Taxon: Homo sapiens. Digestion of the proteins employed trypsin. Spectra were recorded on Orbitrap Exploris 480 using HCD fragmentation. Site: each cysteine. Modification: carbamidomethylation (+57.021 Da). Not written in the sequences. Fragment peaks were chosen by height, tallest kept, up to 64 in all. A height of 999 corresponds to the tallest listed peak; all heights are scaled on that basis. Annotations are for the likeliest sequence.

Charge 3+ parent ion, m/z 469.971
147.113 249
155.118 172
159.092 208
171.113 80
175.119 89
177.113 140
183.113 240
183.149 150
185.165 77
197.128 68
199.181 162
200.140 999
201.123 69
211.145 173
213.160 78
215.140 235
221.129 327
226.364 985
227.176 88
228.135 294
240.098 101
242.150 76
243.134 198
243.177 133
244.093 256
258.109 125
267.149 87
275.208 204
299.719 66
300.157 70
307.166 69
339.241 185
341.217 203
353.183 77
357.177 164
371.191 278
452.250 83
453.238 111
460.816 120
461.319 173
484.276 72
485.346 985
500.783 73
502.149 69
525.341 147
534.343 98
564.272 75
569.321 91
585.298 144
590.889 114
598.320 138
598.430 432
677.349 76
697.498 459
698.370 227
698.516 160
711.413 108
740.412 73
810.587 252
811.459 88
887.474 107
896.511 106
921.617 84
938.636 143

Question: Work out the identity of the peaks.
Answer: 147.113 -> y1 +K, 275.208 -> y2 +K, 485.346 -> y4 +PL, 243.177 -> y4++, 598.430 -> y5 +L, 299.719 -> y5++, 697.498 -> y6 +V, 810.587 -> y7 +I, 938.636 -> y8 +Q, 534.343 -> y9++ +E, 590.889 -> y10++ +L, 228.135 -> b2 +NL, 341.217 -> b3 +L, 598.320 -> b5 +EQ, 711.413 -> b6 +I, 921.617 -> y8-NH3, 461.319 -> y8-NH3++, 525.341 -> y9-H2O++, 452.250 -> b4-H2O, 453.238 -> b4-NH3, 200.140 -> a2, 183.149 -> internal LP-CO, 185.165 -> internal IV-CO, 199.181 -> internal LL-CO, 211.145 -> internal LP, 213.160 -> internal IV, 215.140 -> internal LE-CO, 227.176 -> internal LL, 240.098 -> internal EQ-H2O, 242.150 -> internal QI, 243.134 -> internal LE, 258.109 -> internal EQ, 339.241 -> internal PLK, 353.183 -> internal LEQ-H2O, 371.191 -> internal LEQ, 484.276 -> internal LLEQ

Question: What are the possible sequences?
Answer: NLLEQIVLPLKK
Probability: 0.99